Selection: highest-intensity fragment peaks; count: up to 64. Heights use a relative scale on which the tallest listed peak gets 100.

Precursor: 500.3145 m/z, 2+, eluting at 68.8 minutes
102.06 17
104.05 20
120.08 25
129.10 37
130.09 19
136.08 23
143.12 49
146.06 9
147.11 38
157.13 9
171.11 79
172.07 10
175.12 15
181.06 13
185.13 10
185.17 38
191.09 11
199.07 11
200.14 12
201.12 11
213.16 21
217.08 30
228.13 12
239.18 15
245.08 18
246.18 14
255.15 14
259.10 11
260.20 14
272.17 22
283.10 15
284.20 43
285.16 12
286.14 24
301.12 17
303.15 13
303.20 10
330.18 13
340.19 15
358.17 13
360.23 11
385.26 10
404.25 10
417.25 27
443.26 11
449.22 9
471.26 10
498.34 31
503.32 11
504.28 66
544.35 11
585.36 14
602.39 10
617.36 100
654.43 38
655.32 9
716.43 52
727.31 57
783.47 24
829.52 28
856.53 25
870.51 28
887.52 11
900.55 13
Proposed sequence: VALVLSGGGVK
Match probability: 0.99
PTMs: none | Formula: C45H82N12O13 | Intensity explained: 43% | Bonds covered: 10 of 10 | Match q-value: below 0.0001 | Protein match: Phospholipase, patatin family (HMPREF0397_1968, D5RFI3) | Location: 63-73 | Organism: Fusobacterium nucleatum | Precursor neutral mass: 998.614 Da | Order taken from the database: none
Peak identities:
y1-H2O	129.10
y1-NH3	130.09
a2	143.12
y1	147.11
b2	171.11
internal-GGG	172.07
y2	246.18
internal-SGGG	259.10
b3	284.20
y3	303.20
y4	360.23
y5	417.25
y6	504.28
y7	617.36
y8	716.43
y9	829.52
y10	900.55

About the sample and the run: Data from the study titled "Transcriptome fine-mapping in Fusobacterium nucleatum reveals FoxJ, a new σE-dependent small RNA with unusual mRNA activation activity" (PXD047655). The sample was prepared from Fusobacterium nucleatum subsp. nucleatum ATCC 23726. The sample: strain: ATCC 23726; material: cells; genome: NZ_CP028109.1. Protein digestion was performed with trypsin. Mass spectrometer: Orbitrap Fusion. Fragmentation method: HCD.